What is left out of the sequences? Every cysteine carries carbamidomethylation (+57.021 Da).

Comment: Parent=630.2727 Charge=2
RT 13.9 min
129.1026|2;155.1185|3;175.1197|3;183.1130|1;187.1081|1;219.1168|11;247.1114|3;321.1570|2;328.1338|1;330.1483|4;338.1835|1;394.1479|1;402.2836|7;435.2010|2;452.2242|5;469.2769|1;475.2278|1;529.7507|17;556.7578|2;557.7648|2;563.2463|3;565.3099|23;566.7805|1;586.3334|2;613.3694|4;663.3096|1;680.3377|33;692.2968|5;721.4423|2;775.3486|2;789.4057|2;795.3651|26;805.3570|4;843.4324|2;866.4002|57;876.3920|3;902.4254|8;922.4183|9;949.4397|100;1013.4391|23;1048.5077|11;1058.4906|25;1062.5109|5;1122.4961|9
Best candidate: M[+15.9949]VM[+15.9949]ADDLNYR
Match confidence: very strong, 99%
Modifications: oxidation on M1 and oxidation on M3
Error: -1.1 ppm
Explained intensity: 72%
Cleavages seen: 9 of 9
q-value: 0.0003
From protein: NAD(+) synthase (glutamine-hydrolyzing) (BN1205_017020, B9Q5R8)
Residues: 144-153
Protein's organism: Toxoplasma gondii
Precursor neutral mass: 1258.531 Da
Ion assignments: y1 (175.1197), b2-CH4SO (183.1130), a2 (219.1168), b2 (247.1114), y2-NH3 (321.1570), b3-CH4SO (330.1483), y2 (338.1835), b3 (394.1479), y3-NH3 (435.2010), y3 (452.2242), y9(2+) (556.7578), y4 (565.3099), y5-NH3 (663.3096), y5 (680.3377), y6 (795.3651), y7 (866.4002), y8-CH4SO (949.4397), y8 (1013.4391), y9-CH4SO (1048.5077)

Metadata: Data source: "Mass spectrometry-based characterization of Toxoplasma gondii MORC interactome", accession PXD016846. Species listed for the study: Toxoplasma gondii RH and Toxoplasma gondii PRU. Experimental condition: genotype: HA-Flag-tagged MORC, ku80 knockout; material: parasite cell extract, affinity purified eluate gel band; treatment: anti-FLAG pull-down of MORC. Digestion enzyme: trypsin.